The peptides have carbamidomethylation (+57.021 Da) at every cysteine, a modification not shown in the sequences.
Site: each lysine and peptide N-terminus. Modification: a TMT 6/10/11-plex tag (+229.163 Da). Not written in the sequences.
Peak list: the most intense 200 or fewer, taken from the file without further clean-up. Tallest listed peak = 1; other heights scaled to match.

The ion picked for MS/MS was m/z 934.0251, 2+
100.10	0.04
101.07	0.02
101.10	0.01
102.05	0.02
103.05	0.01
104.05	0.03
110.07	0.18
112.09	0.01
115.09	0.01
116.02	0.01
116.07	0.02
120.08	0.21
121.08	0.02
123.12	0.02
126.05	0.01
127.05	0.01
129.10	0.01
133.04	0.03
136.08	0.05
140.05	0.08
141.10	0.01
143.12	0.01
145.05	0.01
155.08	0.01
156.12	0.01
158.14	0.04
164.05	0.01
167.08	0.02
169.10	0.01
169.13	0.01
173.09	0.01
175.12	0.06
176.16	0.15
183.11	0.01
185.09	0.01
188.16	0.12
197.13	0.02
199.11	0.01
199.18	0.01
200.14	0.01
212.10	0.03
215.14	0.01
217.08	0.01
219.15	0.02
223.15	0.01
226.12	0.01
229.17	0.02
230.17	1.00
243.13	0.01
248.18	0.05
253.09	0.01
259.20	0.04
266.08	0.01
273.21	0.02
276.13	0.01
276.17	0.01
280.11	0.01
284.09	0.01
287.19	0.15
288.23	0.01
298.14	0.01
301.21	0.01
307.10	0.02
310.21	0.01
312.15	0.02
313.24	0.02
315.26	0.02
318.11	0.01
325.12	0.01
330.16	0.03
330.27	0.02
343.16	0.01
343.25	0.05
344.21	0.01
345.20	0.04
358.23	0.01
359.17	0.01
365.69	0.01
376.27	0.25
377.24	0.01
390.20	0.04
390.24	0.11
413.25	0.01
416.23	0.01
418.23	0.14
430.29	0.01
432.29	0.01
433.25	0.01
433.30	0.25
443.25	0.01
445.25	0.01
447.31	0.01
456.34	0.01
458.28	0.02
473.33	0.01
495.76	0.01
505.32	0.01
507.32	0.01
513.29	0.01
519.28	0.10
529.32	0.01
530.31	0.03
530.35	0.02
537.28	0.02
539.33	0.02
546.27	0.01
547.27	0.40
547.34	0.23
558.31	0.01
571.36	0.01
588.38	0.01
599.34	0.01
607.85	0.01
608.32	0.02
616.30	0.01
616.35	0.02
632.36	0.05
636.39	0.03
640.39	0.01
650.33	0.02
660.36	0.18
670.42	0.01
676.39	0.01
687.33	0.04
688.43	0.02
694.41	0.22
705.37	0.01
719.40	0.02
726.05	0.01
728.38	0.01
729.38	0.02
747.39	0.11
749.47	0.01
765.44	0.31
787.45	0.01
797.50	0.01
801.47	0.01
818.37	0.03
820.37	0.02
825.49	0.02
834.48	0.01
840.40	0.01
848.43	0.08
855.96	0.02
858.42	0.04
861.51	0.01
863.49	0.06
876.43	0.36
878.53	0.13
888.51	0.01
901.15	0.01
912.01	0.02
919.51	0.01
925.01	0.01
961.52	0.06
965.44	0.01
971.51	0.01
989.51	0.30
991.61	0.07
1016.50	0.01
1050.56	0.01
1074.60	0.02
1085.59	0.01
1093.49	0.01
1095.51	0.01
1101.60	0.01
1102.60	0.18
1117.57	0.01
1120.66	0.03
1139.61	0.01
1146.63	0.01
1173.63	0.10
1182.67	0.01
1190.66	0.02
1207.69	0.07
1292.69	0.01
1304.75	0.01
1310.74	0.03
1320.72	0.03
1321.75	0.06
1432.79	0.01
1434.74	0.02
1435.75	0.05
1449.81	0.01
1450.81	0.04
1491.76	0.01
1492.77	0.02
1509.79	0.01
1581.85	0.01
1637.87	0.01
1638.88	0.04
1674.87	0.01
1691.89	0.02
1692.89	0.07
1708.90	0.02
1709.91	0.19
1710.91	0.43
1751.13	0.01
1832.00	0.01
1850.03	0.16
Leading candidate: GMELSELIAFNGK (confidence 99%)
Molecular formula: C78[13C]8H141N17[15N]2O24S | Monoisotopic mass: 1866.0327 Da | Mass error: +1.6 ppm | Intensity explained: 60% | From protein: Soluble calcium-activated nucleotidase 1 (NEMVEDRAFT_v1g175561, A7SYE9) | Protein positions: 141-153 | Organism: Nematostella vectensis | Order not shown by the fragments: none
Interpreted peaks:
E immonium: 102.05
M immonium: 104.05
F immonium: 120.08
F immonium M+1: 121.08
int. EL-CO: 215.14
int. SE: 217.08
whole tag: 230.17
int. EL: 243.13
a1: 259.20
b1: 287.19
int. ELS-H2O: 312.15
int. ELS: 330.16
y1: 376.27
a2: 390.24
b2: 418.23
y2: 433.30
int. LSEL: 443.25
a3: 519.28
y3-NH3: 530.31
b3: 547.27
y3: 547.34
a4: 632.36
b4: 660.36
y4-H2O: 676.39
y4: 694.41
a5: 719.40
b5-H2O: 729.38
b5: 747.39
y5: 765.44
a6: 848.43
b6-H2O: 858.42
y6-NH3: 861.51
b6: 876.43
y6: 878.53
prec-H2O++: 925.01
a7: 961.52
b7-H2O: 971.51
b7: 989.51
y7: 991.61
a8: 1074.60
b8: 1102.60
y8: 1120.66
b9: 1173.63
y9-NH3: 1190.66
y9: 1207.69
y11-NH3: 1432.79
b11: 1434.74
y11: 1449.81
b12: 1491.76

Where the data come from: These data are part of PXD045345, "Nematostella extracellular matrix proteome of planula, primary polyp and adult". Organism(s): Nematostella vectensis. Recorded for this sample: material: decellularized mesoglea (extracellular matrix). Protein digestion was performed with trypsin. Spectra were acquired on Q Exactive.